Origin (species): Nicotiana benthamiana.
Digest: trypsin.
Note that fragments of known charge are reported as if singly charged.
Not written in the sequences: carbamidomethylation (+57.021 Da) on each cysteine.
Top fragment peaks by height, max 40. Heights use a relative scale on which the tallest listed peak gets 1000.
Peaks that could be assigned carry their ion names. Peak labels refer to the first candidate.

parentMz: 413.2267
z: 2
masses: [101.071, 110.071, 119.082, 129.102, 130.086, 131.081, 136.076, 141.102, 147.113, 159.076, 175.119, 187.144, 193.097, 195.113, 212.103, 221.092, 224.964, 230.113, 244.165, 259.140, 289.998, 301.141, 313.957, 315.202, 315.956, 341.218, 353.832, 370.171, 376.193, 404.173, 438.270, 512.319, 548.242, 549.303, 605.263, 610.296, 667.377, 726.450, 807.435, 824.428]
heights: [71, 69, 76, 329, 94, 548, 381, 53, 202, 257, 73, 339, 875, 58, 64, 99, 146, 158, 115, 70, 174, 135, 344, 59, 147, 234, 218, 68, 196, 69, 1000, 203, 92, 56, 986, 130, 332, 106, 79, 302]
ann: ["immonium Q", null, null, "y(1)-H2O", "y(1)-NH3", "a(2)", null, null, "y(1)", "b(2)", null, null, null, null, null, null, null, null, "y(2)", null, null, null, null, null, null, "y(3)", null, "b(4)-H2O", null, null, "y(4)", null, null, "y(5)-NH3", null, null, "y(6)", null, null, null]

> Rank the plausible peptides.
SATQPPPK (99%)